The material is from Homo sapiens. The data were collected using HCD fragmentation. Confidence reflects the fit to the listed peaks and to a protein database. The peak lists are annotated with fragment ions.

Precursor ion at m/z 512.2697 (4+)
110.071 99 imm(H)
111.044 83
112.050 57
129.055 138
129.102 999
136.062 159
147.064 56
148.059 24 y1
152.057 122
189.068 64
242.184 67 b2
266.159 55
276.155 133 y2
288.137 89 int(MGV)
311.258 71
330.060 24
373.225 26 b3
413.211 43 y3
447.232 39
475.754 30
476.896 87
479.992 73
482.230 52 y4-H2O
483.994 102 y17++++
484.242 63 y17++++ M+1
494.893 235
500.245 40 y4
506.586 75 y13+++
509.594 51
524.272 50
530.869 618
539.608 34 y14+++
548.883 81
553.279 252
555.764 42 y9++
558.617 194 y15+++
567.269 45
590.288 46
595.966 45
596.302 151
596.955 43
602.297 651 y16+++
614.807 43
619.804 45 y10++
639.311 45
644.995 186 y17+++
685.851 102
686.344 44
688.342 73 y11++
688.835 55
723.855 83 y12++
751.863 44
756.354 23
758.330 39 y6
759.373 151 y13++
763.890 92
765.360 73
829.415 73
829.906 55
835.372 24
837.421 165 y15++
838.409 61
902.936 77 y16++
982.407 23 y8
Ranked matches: {"IKMGVAAHKKSHEESHKE": "near certain, 99%"}
Modifications: none | Elemental formula: C87H144N28O27S | Calculated monoisotopic mass: 2045.0476 Da | Mass error: +1.0 ppm | Intensity explained: 37% | Order taken from the database: S11-H12